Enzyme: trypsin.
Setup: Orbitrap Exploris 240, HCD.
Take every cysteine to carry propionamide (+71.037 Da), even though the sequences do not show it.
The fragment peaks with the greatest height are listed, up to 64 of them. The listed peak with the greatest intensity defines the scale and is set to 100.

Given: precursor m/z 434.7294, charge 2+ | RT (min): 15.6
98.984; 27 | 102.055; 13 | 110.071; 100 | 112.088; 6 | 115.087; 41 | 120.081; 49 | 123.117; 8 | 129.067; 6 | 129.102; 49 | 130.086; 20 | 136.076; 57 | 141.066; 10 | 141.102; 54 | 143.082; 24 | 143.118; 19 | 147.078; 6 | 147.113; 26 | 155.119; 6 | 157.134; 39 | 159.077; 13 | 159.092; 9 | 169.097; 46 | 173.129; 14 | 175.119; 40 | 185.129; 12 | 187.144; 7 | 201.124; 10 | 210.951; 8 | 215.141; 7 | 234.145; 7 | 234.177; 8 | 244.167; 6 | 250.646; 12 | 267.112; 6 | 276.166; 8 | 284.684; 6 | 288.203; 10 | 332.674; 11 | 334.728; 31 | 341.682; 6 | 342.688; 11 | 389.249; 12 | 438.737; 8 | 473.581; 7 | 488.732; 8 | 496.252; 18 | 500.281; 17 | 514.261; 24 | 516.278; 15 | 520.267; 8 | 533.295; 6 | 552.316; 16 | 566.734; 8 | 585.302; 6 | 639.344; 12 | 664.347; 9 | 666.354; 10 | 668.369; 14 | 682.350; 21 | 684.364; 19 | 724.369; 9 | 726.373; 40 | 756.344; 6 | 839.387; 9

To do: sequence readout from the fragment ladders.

The precursor has m/z 434.7294 and charge 2+, which gives a neutral mass of 867.444 Da.

y series, reading in from the C-terminus, initial value water plus a proton (19.018):
y1 175.119: +156.101 = R
y2 276.166: +101.047 = T
y3 389.249: +113.083 = L/I
y4 552.316: +163.067 = Y
y5 639.344: +87.028 = S
y6 726.373: +87.029 = S
Subtracting the last y ion from MH+: 142.08 = possibly A + A

Combined: [gap 142.08]SSYLTR. These steps give only the mass of each gap. L = Leu or Ile.

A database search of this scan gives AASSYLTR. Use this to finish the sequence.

AA accounts for the 142.08 gap (calc. 142.074).
Whole peptide: calculated 867.445 Da, measured 867.444.

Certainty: 99%
Fragment assignments: R-NH3 immonium = 112.088, a2 = 115.087, Y immonium = 136.076, b2 = 143.082, y1 = 175.119, y2 = 276.166, y3 = 389.249, y4 = 552.316, y5 = 639.344, y6 = 726.373